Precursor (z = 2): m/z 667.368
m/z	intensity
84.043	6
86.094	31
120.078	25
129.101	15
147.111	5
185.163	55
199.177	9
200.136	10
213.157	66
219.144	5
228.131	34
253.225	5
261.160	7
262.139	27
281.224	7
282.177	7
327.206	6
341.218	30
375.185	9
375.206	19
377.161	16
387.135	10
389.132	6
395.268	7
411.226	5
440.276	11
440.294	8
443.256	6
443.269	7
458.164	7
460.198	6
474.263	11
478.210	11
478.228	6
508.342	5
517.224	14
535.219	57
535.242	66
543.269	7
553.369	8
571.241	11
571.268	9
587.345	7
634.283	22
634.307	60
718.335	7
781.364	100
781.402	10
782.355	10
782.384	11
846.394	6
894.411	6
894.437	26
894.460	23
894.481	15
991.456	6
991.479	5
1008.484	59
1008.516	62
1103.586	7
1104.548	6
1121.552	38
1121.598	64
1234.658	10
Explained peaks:
- 147.111: y1
- 262.139: y2
- 377.161: y3
- 478.210: y4
- 535.242: y5
- 634.307: y6
- 781.364: y7
- 894.460: y8
- 1008.484: y9
- 1121.598: y10
- 1234.658: y11
- 213.157: b2
- 440.294: b4
- 553.369: b5
- 129.101: y1-H2O
- 460.198: y4-H2O
- 517.224: y5-H2O
- 991.479: y9-NH3
- 1103.586: y10-H2O
- 1104.548: y10-NH3
- 185.163: a2
- 228.131: internal IN
- 261.160: internal LF
- 341.218: internal LIN
- 86.094: immonium L/I
- 120.078: immonium F
ID: VLINLFVGTDDK - 0.99
Formula: C61H100N14O19 | Calculated mass: 1332.7289 Da | Backbone bonds with an ion: 11 of 11 | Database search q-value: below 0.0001 | Source protein: Neprilysin (MME, P08473) | Order not fixed by the main ion series: none

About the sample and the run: This sample is of Homo sapiens origin. Deep one-shot shotgun proteome profiling of an adult human dermal fibroblast cell line using a two-meter monolithic silica C18 capillary column without prefractionation. Triplicate measurements were merged to build a customised protein database for a project on iPS cells. Enzymatic digestion was performed using trypsin. Spectrometer: TripleTOF 5600.